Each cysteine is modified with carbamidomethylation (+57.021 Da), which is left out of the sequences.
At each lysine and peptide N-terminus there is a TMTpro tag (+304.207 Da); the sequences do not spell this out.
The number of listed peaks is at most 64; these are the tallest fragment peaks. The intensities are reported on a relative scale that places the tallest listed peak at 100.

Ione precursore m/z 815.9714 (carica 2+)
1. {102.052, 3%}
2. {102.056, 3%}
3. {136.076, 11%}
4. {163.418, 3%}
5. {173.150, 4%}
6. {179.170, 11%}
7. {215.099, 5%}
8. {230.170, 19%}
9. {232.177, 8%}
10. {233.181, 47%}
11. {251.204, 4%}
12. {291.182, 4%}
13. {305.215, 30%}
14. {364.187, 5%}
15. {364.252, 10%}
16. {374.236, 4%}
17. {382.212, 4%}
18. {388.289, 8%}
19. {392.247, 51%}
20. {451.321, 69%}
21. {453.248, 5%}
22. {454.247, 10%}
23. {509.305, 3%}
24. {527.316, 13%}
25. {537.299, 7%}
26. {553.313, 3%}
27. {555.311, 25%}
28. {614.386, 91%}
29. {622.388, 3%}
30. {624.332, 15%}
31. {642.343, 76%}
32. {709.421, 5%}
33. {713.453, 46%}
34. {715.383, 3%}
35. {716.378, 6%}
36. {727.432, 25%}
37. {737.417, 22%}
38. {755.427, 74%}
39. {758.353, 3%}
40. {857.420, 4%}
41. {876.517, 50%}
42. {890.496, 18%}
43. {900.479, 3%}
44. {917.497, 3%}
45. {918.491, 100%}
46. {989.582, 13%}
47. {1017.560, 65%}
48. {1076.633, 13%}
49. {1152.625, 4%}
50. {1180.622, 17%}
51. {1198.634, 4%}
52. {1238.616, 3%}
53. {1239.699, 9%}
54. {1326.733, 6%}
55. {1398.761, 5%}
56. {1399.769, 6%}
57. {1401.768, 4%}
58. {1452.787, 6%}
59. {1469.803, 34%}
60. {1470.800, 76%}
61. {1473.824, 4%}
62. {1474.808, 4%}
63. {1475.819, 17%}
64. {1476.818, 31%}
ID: SYSIYVYK, probability 99%
Modifications: only the fixed ones
Monoisotopic mass: 1629.9263 Da
Precursor mass error: +1.2 ppm
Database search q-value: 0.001
Measured neutral mass: 1629.928 Da
Specificity: one end was not made by the enzyme
Residues whose order the peaks leave open: none
Ions assigned: 136.076: imm(Y) | 305.215: cleaved tag | 364.187: internal YSI | 364.252: a1 | 392.247: b1 | 451.321: y1 | 527.316: a2 | 537.299: b2-H2O | 555.311: b2 | 614.386: y2 | 624.332: b3-H2O | 642.343: b3 | 713.453: y3 | 727.432: a4 | 737.417: b4-H2O | 755.427: b4 | 876.517: y4 | 890.496: a5 | 900.479: b5-H2O | 918.491: b5 | 1017.560: b6 | 1076.633: y6 | 1152.625: a7 | 1180.622: b7 | 1239.699: y7

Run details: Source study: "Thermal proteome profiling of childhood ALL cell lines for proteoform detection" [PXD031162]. The sample originates from Homo sapiens. Thermal proteome profiling of 20 childhood B cell precursor acute lymphoblastic leukemia cell lines was used to detect functional proteoform groups from peptide melting curves and to link proteoform thermal stability to drug sensitivity. Each TMTpro 16-plex set combines eight heating temperatures (41–63 °C) of two cell lines and was deeply fractionated by HiRIEF before LC-MS/MS. Recorded for this sample: material: cells; health: childhood B cell precursor acute lymphoblastic leukemia; extract: soluble protein after heat treatment; fraction: 56. Digest: trypsin. Data were collected with HCD fragmentation on Q Exactive HF.